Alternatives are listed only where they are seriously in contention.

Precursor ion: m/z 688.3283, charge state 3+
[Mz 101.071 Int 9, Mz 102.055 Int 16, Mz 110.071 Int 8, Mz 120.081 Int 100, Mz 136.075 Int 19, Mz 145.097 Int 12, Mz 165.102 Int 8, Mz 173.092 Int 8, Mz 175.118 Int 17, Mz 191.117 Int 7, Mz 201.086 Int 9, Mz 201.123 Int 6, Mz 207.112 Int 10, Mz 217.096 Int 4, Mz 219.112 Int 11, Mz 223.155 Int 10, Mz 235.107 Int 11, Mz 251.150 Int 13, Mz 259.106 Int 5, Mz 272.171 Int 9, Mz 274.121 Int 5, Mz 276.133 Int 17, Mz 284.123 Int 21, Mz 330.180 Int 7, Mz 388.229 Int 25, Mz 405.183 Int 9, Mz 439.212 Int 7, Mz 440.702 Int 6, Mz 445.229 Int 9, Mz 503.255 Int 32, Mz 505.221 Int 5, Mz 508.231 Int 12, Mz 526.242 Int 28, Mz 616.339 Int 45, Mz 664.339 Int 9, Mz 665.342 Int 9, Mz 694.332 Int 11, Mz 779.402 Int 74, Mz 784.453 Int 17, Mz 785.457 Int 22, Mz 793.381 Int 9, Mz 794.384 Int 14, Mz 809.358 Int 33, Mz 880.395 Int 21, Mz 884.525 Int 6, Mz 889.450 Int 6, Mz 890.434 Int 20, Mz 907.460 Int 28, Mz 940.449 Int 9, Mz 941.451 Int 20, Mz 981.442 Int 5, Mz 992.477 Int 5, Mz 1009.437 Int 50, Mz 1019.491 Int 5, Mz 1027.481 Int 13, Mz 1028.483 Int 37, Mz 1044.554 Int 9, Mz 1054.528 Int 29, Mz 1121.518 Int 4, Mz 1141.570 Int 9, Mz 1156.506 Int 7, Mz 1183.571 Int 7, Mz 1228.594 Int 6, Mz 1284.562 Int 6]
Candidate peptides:
#1 HIGMSPADAEFQYLDNVR, 0.99
Mods: none; Chemical formula: C90H135N25O29S; Backbone bonds with an ion: 13 of 17; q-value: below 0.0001; Order not fixed by the main ion series: H1-I2, G3-M4, P6-A7, N16-V17
Assignments: 101.071 [Q immonium], 102.055 [E immonium], 110.071 [H immonium], 120.081 [F immonium], 136.075 [Y immonium], 173.092 [AE-CO internal], 175.118 [y1], 201.086 [AE internal], 223.155 [a2], 251.150 [b2], 276.133 [FQ internal], 284.123 [PAD internal], 388.229 [y3], 405.183 [b8^2], 439.212 [b4], 440.702 [b9^2], 445.229 [y7-H2O^2], 503.255 [y4], 505.221 [b10^2], 508.231 [b5-H2O], 526.242 [b5], 616.339 [y5], 694.332 [b7], 779.402 [y6], 809.358 [b8], 880.395 [b9], 889.450 [y7-H2O], 890.434 [y7-NH3], 907.460 [y7], 981.442 [a10], 1009.437 [b10], 1054.528 [y8], 1156.506 [b11], 1183.571 [y9], 1284.562 [b12]
Probable second peptide in the scan: FSLSFETQYPR (2+, m/z 687.84): 235.107 [b2], 272.171 [y2], 664.339 [y5], 793.381 [y6], 940.449 [y7], 1027.481 [y8]

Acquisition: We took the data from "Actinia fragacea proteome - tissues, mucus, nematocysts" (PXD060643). Sample: Actinia fragacea. Conditions of this sample: material: nematocysts; extract: SDT buffer protein extract, trypsin digest. Protease used: trypsin. The peptides were measured on Q Exactive HF.